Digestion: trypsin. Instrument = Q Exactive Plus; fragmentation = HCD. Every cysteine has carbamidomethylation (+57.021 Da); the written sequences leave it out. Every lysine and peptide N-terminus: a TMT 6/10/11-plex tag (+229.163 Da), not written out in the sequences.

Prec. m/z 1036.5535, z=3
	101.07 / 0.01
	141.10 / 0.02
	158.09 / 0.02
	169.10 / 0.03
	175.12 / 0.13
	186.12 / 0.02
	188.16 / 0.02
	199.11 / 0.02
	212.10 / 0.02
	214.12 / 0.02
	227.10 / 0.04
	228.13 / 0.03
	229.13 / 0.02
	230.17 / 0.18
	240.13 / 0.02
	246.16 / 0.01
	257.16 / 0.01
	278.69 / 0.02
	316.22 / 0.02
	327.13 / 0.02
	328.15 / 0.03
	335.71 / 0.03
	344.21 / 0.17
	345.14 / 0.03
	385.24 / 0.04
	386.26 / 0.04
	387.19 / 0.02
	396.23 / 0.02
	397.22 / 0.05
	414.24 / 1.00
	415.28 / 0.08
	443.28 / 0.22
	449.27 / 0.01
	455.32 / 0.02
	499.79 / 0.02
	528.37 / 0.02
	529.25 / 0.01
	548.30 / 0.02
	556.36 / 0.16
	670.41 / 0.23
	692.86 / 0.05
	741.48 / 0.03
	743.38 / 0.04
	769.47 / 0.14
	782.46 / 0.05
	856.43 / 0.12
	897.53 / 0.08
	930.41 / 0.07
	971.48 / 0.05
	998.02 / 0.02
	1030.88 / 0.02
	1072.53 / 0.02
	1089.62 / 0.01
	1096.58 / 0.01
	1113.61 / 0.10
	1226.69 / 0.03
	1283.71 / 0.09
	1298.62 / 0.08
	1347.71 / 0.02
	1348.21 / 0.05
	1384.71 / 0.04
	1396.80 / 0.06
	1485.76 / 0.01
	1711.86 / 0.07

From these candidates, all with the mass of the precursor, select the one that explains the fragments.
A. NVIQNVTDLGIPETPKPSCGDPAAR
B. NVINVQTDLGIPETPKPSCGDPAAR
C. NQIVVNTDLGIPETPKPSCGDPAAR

B (NVINVQTDLGIPETPKPSCGDPAAR). The b and y ions that match come to 21 for A, 23 for B and 19 for C.

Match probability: 99%
Marked peaks:
  101.07 imm(Q)
  141.10 int. PA-CO
  158.09 y1-NH3
  169.10 int. PA
  175.12 y1
  186.12 int. NV-CO
  199.11 int. TP
  214.12 int. NV
  227.10 int. PE
  228.13 int. IN
  229.13 y2-NH3
  230.17 tag ion
  240.13 int. PAA
  246.16 y2
  316.22 a1
  327.13 int. QTD-H2O
  328.15 int. PET
  344.21 b1
  345.14 int. QTD
  387.19 int. TDLG
  396.23 y4-H2O
  397.22 y4-NH3
  414.24 y4
  415.28 a2
  443.28 b2
  455.32 int. PK
  528.37 a3
  556.36 b3
  670.41 b4
  692.86 y11++
  741.48 a5
  743.38 y12++
  769.47 b5
  782.46 int. PETPK
  856.43 y14++
  897.53 b6
  930.41 y9
  998.02 y17++
  1030.88 prec-NH3+++
  1089.62 b16++
  1096.58 b8-NH3
  1113.61 b8
  1226.69 b9
  1283.71 b10
  1347.71 b21++
  1348.21 b21++ 13C
  1384.71 y11
  1396.80 b11
  1485.76 y12
  1711.86 y14